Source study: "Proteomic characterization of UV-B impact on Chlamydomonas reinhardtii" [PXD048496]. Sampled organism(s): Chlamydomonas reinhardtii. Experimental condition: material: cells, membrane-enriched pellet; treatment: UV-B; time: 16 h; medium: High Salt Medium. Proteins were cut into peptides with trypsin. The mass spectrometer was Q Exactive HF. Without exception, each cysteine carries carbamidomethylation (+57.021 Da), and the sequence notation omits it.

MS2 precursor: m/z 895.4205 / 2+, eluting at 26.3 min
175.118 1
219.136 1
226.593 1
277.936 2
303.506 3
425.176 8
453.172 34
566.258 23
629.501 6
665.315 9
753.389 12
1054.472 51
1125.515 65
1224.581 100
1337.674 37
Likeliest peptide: (fo)-TGEHIVAGEDIYGGTSR
Probability: 35%
Labelled peaks:
y1+	175.118
a4+	425.176
b4+	453.172
b5+	566.258
b6+	665.315
y7+	753.389
y10+	1054.472
y11+	1125.515
y12+	1224.581
y13+	1337.674